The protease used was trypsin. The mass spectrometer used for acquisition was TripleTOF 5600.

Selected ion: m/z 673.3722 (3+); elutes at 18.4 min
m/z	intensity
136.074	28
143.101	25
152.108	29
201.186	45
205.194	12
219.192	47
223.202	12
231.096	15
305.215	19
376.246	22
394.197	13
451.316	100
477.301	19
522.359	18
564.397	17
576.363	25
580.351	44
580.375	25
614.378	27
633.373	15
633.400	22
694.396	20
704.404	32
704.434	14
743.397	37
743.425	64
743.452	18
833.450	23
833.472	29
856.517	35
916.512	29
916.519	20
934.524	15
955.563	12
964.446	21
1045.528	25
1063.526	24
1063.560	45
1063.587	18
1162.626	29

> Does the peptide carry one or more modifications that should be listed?
Yes, it has an iTRAQ 8-plex tag on the N-terminus and an iTRAQ 8-plex tag on K13.

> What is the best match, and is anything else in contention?
(+304.21)-ATVGAETEVIYEK(+304.21) [99%]

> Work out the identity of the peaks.
immonium Y at 136.074; tag ion at 305.215; b1 at 376.246; y1 at 451.316; b2 at 477.301; b3 at 576.363; y2 at 580.351; b4 at 633.400; b5 at 704.434; y3 at 743.425; b6 at 833.472; y4 at 856.517; b7-H2O at 916.512; b7 at 934.524; y5 at 955.563; b8-H2O at 1045.528; b8 at 1063.560; b9 at 1162.626

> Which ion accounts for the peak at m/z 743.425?
m/z 743.425, ion y3, the last 3 residues (YEK), charge 1+.

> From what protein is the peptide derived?
Uncharacterized protein (Ahy_B01g051872, A0A445AN76), residues 483 to 495 (shared; other genes: 1).

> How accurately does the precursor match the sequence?
m/z calculated: 673.3804. Resulting error: -12.1 ppm.